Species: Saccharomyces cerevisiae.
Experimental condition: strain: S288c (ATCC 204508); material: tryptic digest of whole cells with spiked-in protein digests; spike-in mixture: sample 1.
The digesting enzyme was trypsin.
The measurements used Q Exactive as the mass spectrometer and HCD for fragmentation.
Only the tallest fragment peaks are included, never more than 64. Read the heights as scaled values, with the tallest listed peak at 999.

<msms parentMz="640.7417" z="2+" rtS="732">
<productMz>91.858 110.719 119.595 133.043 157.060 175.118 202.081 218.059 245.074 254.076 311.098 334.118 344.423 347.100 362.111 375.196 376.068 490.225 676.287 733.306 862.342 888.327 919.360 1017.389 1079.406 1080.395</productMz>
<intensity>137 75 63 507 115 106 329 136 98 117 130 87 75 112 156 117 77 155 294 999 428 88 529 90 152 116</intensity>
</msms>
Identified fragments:
m/z 175.118: y1
m/z 375.196: y3
m/z 490.225: y4
m/z 676.287: y6
m/z 733.306: y7
m/z 862.342: y8
m/z 919.360: y9
m/z 1079.406: y10
m/z 202.081: b2
m/z 362.111: b3
m/z 334.118: a3
m/z 218.059: internal C(cam)G
m/z 245.074: internal ED
m/z 347.100: internal C(cam)GE
m/z 133.043: imm C(cam)
Best candidate: SNC(cam)GEGGEDAER [0.99]
Elemental formula: C46H73N17O24S; Calculated monoisotopic mass: 1279.4735 Da; Error: -3.6 ppm; Intensity explained: 80%; Bond coverage: 8 of 11; Protein match: Glutamate synthase [NADH] (GLT1, Q12680); Residues whose order the peaks leave open: S1-N2, G7-E8, A10-E11